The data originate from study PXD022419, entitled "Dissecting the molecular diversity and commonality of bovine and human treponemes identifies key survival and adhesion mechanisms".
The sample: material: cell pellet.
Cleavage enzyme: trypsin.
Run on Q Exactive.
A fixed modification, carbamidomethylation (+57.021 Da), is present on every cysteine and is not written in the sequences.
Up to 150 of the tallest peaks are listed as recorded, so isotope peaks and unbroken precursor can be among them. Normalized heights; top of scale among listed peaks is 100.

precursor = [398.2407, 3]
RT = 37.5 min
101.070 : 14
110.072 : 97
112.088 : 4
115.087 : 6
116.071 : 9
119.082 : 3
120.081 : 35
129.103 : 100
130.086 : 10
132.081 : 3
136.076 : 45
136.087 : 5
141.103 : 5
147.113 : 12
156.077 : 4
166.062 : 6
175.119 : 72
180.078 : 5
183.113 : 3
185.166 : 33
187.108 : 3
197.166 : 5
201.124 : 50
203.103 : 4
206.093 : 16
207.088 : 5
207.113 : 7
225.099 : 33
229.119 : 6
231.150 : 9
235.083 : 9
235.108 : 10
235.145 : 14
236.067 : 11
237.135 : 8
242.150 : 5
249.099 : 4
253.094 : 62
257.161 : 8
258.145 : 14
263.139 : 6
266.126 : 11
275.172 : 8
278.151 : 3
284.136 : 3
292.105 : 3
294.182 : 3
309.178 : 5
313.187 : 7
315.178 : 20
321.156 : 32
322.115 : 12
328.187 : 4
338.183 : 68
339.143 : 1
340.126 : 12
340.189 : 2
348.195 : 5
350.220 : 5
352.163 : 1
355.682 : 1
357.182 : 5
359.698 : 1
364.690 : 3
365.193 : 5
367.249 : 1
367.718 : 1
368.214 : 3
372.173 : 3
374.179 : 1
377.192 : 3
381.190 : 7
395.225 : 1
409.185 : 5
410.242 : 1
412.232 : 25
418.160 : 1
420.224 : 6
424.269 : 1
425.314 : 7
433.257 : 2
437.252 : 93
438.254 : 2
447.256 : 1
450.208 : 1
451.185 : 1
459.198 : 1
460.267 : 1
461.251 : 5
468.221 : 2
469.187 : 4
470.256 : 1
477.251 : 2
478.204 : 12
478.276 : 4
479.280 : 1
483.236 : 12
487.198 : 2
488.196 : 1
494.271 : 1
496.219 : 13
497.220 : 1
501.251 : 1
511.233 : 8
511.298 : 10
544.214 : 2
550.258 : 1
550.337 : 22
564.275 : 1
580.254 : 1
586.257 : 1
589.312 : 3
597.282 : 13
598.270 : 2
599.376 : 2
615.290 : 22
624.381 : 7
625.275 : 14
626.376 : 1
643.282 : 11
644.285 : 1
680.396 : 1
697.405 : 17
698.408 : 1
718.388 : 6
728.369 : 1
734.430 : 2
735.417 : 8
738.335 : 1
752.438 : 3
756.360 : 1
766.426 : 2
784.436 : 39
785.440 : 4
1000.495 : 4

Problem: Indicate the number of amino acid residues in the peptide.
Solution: 10 residues long.

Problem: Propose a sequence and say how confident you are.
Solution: LVDLQIVHQK 0.99

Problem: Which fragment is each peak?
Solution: 147.113 = y1+ +K, 275.172 = y2+ +Q, 412.232 = y3+ +H, 511.298 = y4+ +V, 624.381 = y5+ +I, 752.438 = y6+ +Q, 328.187 = b3+ +LVD, 129.103 = y1-H2O+, 130.086 = y1-NH3+, 257.161 = y2-H2O+, 258.145 = y2-NH3+, 494.271 = y4-NH3+, 735.417 = y6-NH3+, 368.214 = y6-NH3++, 185.166 = a2+, 101.070 = imm. Q, 110.072 = imm. H
Likely co-fragmented peptide: GVDHSFIVYR, charge 3, m/z 398.21; its peaks: 175.119 = y1+, 338.183 = y2+, 409.185 = b4+, 437.252 = y3+, 496.219 = b5+, 550.337 = y4+, 643.282 = b6+, 697.405 = y5+, 784.436 = y6+